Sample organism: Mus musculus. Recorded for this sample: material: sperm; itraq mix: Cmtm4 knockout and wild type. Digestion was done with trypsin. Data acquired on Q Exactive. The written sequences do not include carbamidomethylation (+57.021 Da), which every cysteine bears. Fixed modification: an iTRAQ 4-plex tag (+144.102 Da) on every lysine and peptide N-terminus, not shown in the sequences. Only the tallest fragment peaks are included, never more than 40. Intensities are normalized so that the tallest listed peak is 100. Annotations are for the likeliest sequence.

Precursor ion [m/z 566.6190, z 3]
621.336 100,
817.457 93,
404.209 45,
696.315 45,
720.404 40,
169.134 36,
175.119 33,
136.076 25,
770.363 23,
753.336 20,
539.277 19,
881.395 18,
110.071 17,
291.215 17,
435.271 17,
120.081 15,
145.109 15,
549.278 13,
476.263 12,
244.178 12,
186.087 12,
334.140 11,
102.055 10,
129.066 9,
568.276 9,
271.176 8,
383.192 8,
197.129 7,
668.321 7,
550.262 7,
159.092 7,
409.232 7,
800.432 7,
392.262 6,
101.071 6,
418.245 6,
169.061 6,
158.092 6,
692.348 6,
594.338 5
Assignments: 175.12 = y1 +R; 435.27 = y3 +FI; 621.34 = y5 +GE; 720.40 = y6 +V; 817.46 = y7 +P; 409.23 = y7++; 244.18 = b1 +V; 404.21 = b2 +C; 696.32 = b4 +YE; 753.34 = b5 +G; 881.40 = b6 +Q; 158.09 = y1-NH3; 271.18 = y2-NH3; 418.25 = y3-NH3; 800.43 = y7-NH3; 539.28 = a3; 668.32 = a4; 169.13 = internal-PV-CO; 186.09 = internal-GQ; 197.13 = internal-PV; 334.14 = internal-GEF; 383.19 = internal-PVGE; 101.07 = immonium Q; 102.06 = immonium E; 120.08 = immonium F; 136.08 = immonium Y; 145.11 = cleaved tag
Best match: VCYEGQPVGEFIR, probability 99%
Modified residues: only the fixed ones
Formula: C73[13C]3H116N19[15N]O22S
Theoretical neutral mass: 1696.8365 Da
Bond coverage: 9 of 12
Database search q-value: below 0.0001
Source protein: Glycerol-3-phosphate dehydrogenase [NAD(+)], cytoplasmic (Gpd1, P13707)
Measured neutral mass: 1696.835 Da